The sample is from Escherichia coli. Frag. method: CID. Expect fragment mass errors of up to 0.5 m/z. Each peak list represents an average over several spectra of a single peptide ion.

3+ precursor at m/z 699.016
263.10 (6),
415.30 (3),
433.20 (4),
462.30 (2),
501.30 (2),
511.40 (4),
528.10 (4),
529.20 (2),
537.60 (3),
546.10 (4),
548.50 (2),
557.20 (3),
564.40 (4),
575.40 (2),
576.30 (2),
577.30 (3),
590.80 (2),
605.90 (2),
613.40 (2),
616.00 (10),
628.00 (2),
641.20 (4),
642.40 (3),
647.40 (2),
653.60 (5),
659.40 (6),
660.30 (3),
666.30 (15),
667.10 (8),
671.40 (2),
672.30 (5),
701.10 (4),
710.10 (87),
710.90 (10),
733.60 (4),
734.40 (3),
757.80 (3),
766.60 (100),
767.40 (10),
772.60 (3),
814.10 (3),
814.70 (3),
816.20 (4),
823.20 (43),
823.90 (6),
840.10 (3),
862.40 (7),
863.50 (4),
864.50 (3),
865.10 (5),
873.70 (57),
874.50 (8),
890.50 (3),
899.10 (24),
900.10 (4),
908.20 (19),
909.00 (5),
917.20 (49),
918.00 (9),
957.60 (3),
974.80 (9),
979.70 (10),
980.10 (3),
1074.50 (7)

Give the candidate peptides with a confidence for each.
M(+15.99)DSTLISTRPDEGTLSLSR
Match probability: 99%
Alternatives: none close

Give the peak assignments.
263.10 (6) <b(2)>,
415.30 (3) <unassigned>,
433.20 (4) <unassigned>,
462.30 (2) <y(4)>,
501.30 (2) <unassigned>,
511.40 (4) <unassigned>,
528.10 (4) <unassigned>,
529.20 (2) <unassigned>,
537.60 (3) <unassigned>,
546.10 (4) <unassigned>,
548.50 (2) <unassigned>,
557.20 (3) <unassigned>,
564.40 (4) <unassigned>,
575.40 (2) <y(5)>,
576.30 (2) <unassigned>,
577.30 (3) <unassigned>,
590.80 (2) <unassigned>,
605.90 (2) <unassigned>,
613.40 (2) <unassigned>,
616.00 (10) <y(11)^2+>,
628.00 (2) <unassigned>,
641.20 (4) <unassigned>,
642.40 (3) <unassigned>,
647.40 (2) <unassigned>,
653.60 (5) <unassigned>,
659.40 (6) <unassigned>,
660.30 (3) <unassigned>,
666.30 (15) <y(12)^2+>,
667.10 (8) <unassigned>,
671.40 (2) <unassigned>,
672.30 (5) <unassigned>,
701.10 (4) <unassigned>,
710.10 (87) <y(13)^2+>,
710.90 (10) <unassigned>,
733.60 (4) <unassigned>,
734.40 (3) <unassigned>,
757.80 (3) <unassigned>,
766.60 (100) <y(14)^2+>,
767.40 (10) <unassigned>,
772.60 (3) <unassigned>,
814.10 (3) <unassigned>,
814.70 (3) <unassigned>,
816.20 (4) <unassigned>,
823.20 (43) <y(15)^2+>,
823.90 (6) <unassigned>,
840.10 (3) <unassigned>,
862.40 (7) <y(8)>,
863.50 (4) <y(8) isotope>,
864.50 (3) <unassigned>,
865.10 (5) <unassigned>,
873.70 (57) <y(16)^2+>,
874.50 (8) <unassigned>,
890.50 (3) <unassigned>,
899.10 (24) <unassigned>,
900.10 (4) <unassigned>,
908.20 (19) <y(17)-H2O^2+ or b(17)-H2O^2+>,
909.00 (5) <unassigned>,
917.20 (49) <y(17)^2+>,
918.00 (9) <unassigned>,
957.60 (3) <unassigned>,
974.80 (9) <y(18)^2+>,
979.70 (10) <unassigned>,
980.10 (3) <unassigned>,
1074.50 (7) <y(10)>

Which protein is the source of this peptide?
Shikimate transporter (shiA, P76350), residues 1 to 19.

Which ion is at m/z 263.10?
Peak at m/z 263.10, assigned b(2): the first 2 residues (MD), charge 1+.

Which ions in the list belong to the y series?
y4, y5, y8, y10, y11, y12, y13, y14, y15, y16, y17 and y18.